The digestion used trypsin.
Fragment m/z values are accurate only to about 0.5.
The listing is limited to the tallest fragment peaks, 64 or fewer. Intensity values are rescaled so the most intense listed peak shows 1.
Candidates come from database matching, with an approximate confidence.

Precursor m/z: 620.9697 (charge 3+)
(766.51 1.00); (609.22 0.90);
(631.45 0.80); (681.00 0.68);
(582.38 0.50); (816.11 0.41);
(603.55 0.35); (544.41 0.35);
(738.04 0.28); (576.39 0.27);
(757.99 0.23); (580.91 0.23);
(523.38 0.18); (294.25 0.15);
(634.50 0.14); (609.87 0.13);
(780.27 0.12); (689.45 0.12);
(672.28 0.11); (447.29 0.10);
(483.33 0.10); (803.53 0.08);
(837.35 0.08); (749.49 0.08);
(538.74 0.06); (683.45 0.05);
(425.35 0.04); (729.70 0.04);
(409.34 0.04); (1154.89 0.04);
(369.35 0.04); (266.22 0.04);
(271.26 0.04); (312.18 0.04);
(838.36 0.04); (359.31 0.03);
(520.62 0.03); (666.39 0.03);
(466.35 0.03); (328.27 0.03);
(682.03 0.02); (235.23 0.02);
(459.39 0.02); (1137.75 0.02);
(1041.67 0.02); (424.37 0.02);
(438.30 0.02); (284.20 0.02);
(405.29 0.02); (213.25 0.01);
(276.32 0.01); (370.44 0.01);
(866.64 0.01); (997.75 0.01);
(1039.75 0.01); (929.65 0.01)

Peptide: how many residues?
Length: 17 residues.

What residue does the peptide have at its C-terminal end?
The residue is lysine (K).

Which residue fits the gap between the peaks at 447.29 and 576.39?
The interval measures 129.10 and matches glutamate (E), residue mass 129.04.

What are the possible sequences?
1) ETVGNVTDNKNLENEGK: 99%

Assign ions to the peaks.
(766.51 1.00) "y_14++"; (609.22 0.90) "none";
(631.45 0.80) "y_11++"; (681.00 0.68) "y_12++";
(582.38 0.50) "b_6-H2O"; (816.11 0.41) "y_15++";
(603.55 0.35) "none"; (544.41 0.35) "y_15+++";
(738.04 0.28) "y_13++"; (576.39 0.27) "y_5";
(757.99 0.23) "none"; (580.91 0.23) "y_10++";
(523.38 0.18) "y_9++"; (294.25 0.15) "none";
(634.50 0.14) "b_12-H2O++"; (609.87 0.13) "none";
(780.27 0.12) "none"; (689.45 0.12) "y_6";
(672.28 0.11) "none"; (447.29 0.10) "y_4";
(483.33 0.10) "b_5-H2O"; (803.53 0.08) "y_7";
(837.35 0.08) "none"; (749.49 0.08) "none";
(538.74 0.06) "none"; (683.45 0.05) "b_7-H2O";
(425.35 0.04) "none"; (729.70 0.04) "none";
(409.34 0.04) "none"; (1154.89 0.04) "none";
(369.35 0.04) "b_4-H2O"; (266.22 0.04) "none";
(271.26 0.04) "none"; (312.18 0.04) "b_3-H2O";
(838.36 0.04) "none"; (359.31 0.03) "a_4";
(520.62 0.03) "none"; (666.39 0.03) "none";
(466.35 0.03) "none"; (328.27 0.03) "none";
(682.03 0.02) "none"; (235.23 0.02) "none";
(459.39 0.02) "none"; (1137.75 0.02) "none";
(1041.67 0.02) "none"; (424.37 0.02) "none";
(438.30 0.02) "none"; (284.20 0.02) "none";
(405.29 0.02) "none"; (213.25 0.01) "none";
(276.32 0.01) "none"; (370.44 0.01) "b_4-H2O M+1";
(866.64 0.01) "none"; (997.75 0.01) "none";
(1039.75 0.01) "none"; (929.65 0.01) "none"

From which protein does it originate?
UPF0337 protein SAV0840 (SAV0840, Q99VG5), residues 16 to 32.

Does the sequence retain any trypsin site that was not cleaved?
1 altogether: after K10.

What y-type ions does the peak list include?
y4, y5, y6, y7, y9, y10, y11, y12, y13, y14 and y15.